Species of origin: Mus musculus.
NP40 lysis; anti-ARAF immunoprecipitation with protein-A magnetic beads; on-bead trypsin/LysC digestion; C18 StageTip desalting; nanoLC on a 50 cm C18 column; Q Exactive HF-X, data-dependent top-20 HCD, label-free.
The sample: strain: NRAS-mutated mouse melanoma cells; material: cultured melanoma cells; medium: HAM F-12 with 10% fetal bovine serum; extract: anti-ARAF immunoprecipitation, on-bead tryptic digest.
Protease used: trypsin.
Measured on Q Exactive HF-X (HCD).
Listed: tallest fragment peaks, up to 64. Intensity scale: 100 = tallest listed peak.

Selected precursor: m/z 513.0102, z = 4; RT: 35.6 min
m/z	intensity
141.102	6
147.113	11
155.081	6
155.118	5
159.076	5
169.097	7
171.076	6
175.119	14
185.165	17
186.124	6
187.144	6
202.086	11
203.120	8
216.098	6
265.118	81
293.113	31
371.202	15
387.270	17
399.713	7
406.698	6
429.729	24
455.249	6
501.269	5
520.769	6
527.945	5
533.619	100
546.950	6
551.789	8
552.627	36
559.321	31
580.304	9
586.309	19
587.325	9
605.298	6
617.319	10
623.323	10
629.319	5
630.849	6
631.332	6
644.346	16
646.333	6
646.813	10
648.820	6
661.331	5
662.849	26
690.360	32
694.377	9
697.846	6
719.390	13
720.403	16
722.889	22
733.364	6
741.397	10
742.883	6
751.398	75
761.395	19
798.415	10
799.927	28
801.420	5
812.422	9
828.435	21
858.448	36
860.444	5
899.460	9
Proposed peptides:
1) YETGPGGTSRGKPAMGDVLR	99%
Modifications: none | Calculated monoisotopic mass: 2048.0109 Da | Error: +0.4 ppm | Source protein: FMR1-interacting protein NUFIP2 (Nufip2, Q5F2E7) | Protein positions: 282-301 | Observed mass: 2048.012 Da | Residues the ladder does not order: T8-K12, G16-D17, V18-L19
Peak assignments: y1 (175.12), y3 (387.27), y5 (559.32), y6 (690.36), y7 (761.40), y8 (858.45), y8 2+ (429.73), y13 2+ (694.38), y14 2+ (722.89), y15 2+ (751.40), y15 3+ (501.27), y16 2+ (799.93), y16 3+ (533.62), y17 2+ (828.44), y17 3+ (552.63), y18 3+ (586.31), y19 3+ (629.32), b2 (293.11), y15-NH3 2+ (742.88), a2 (265.12), PA-CO internal (141.10), GP internal (155.08), TG internal (159.08), PA internal (169.10), GK internal (186.12), GGT internal (216.10)